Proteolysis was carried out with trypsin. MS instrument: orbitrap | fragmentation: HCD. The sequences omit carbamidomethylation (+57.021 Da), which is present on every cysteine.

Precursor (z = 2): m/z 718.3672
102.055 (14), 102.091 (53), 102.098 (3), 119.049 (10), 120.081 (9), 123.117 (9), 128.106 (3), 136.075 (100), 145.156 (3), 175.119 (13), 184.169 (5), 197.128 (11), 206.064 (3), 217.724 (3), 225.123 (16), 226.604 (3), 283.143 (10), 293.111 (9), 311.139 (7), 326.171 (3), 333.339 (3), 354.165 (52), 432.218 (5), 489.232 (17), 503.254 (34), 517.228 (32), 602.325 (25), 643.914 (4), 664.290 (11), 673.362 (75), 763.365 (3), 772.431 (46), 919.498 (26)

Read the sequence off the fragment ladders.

Precursor (2+) at m/z 718.3672: neutral mass 1434.720 Da.

From the C-terminus, the y series, with water plus one proton (19.018) as its origin:
y1 175.119: +156.101 = R
y3 432.218: +257.099 = maybe A + W, or C(+57.02) + P, or E + Q; order not shown
y4 503.254: +71.036 = A
y5 602.325: +99.071 = V
y6 673.362: +71.037 = A
y7 772.431: +99.069 = V
y8 919.498: +147.067 = F
Last y ion to MH+: 516.23 = unidentified residues

From the N-terminus, the b series, with one proton (1.007) as its origin:
b 225.123: +224.116 = unidentified residues
b 354.165: +129.042 = E
b 517.228: +163.063 = Y
b 664.290: +147.062 = F
b 763.365: +99.075 = V

Result: (224.116 Da)EYFVAVA(257.099 Da)R, incomplete where a mass is shown.

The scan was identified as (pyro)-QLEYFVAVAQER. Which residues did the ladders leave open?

224.116: (pyro)-QL, 224.116 by calculation
257.099: QE, 257.101 by calculation
Total: 1434.714 Da calculated, 1434.720 Da from the precursor.

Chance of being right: 99%
Interpreted peaks: imm(E) = 102.055 | imm(F) = 120.081 | imm(Y) = 136.075 | y1 = 175.119 | a2 = 197.128 | b2 = 225.123 | internal YF-CO = 283.143 | internal EY = 293.111 | internal YF = 311.139 | a3 = 326.171 | b3 = 354.165 | y3 = 432.218 | a4 = 489.232 | y4 = 503.254 | b4 = 517.228 | y5 = 602.325 | b5 = 664.290 | y6 = 673.362 | b6 = 763.365 | y7 = 772.431 | y8 = 919.498